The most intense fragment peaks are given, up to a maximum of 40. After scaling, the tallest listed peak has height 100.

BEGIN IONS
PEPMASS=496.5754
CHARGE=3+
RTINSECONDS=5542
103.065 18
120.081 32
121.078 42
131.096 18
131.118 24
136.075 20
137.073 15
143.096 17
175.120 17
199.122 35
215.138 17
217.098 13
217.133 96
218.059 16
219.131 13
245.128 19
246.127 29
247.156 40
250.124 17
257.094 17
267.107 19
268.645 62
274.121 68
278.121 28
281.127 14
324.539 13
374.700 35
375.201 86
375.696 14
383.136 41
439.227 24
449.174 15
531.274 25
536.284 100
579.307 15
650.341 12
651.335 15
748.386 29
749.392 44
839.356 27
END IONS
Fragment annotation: y1 at 175.120; y3 at 439.227; y4 at 536.284; y4++ at 268.645; b2 at 267.107; b8 at 839.356; b4-H2O at 449.174; imm Y at 136.075
Rank 1: EHAELGSDLPYTR
How sure: 90%
Other candidates: -
PTMs: none
Monoisotopic mass: 1486.7052 Da
Mass error: -0.6 ppm
Share of listed intensity explained: 24%
Bonds covered: 5 of 12
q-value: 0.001
Observed mass: 1486.704 Da
Residues the ladder does not order: E1-H2, A3-D8, Y11-T12

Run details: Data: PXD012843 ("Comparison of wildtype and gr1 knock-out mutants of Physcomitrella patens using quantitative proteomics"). This sample is of Physcomitrium patens origin. Conditions of this sample: material: protonema; treatment: low light; mixed genotypes: wild type background (plastid roGFP2 sensor line) and gr1 knockout. The digestion used trypsin. The measurements used Q Exactive as the mass spectrometer and HCD for fragmentation.